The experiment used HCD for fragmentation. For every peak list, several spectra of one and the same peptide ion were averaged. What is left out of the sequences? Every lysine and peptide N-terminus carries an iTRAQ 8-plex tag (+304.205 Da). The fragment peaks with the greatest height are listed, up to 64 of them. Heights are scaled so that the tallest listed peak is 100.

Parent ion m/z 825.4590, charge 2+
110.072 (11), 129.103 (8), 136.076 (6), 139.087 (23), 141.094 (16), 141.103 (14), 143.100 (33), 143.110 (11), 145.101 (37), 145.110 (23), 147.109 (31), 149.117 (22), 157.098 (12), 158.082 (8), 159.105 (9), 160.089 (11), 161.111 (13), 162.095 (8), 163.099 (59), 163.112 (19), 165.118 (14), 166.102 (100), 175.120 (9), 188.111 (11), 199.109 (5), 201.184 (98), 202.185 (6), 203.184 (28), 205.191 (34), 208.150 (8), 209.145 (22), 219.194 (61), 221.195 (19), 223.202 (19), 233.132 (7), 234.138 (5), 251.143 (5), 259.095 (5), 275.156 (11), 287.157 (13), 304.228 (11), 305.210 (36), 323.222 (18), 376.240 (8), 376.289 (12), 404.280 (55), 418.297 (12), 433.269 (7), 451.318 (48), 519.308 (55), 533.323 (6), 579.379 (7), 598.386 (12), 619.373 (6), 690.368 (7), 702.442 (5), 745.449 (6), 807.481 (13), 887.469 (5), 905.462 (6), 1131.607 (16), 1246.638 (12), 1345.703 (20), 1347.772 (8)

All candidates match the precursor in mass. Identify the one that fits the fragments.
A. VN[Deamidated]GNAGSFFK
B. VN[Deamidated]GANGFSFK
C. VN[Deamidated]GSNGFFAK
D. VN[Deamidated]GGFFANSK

Option A.

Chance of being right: 0.99
Explained peaks: 305.210 is whole tag; 376.289 is a1; 404.280 is b1; 451.318 is y1; 519.308 is b2; 598.386 is y2; 690.368 is b4; 745.449 is y3; 905.462 is b7; 1131.607 is y8; 1246.638 is y9